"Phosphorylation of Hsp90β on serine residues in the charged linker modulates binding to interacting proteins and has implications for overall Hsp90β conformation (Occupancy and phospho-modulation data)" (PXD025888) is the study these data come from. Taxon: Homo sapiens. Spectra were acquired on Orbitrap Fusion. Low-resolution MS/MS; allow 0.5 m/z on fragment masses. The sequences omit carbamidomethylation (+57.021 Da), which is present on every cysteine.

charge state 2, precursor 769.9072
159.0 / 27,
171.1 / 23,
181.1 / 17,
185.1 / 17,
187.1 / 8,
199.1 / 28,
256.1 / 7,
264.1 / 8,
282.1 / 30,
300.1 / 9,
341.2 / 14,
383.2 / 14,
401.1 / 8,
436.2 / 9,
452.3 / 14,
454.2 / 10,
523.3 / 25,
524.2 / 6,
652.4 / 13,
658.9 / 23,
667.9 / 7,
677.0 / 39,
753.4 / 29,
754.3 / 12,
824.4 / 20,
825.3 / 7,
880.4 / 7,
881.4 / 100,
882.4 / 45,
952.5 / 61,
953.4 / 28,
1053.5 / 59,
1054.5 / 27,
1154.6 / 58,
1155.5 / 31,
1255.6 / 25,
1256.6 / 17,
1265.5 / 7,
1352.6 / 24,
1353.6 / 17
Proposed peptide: SVPTTTAGATEAGPLR(+10.01) (99%)
Mods: a heavy SILAC label on R16 | Formula: C58[13C]6H109N15[15N]4O24 | Precursor error: +1.5 ppm | Explained intensity: 78% | Backbone bonds with an ion: 12 of 15 | Organism: Homo sapiens | Measured neutral mass: 1537.800 Da | Order taken from the database: S1-V2, G13-L15
Fragment assignments: 185.1 is y1; 452.3 is y4; 523.3 is y5; 652.4 is y6; 753.4 is y7; 824.4 is y8; 881.4 is y9; 952.5 is y10; 1053.5 is y11; 1154.6 is y12; 1255.6 is y13; 1352.6 is y14; 677.0 is y14^2; 187.1 is b2; 667.9 is y14-H2O^2; 159.0 is a2; 256.1 is a3; 524.2 is y5+i; 754.3 is y7+i; 825.3 is y8+i; 882.4 is y9+i; 953.4 is y10+i; 1054.5 is y11+i; 1155.5 is y12+i; 1256.6 is y13+i; 1353.6 is y14+i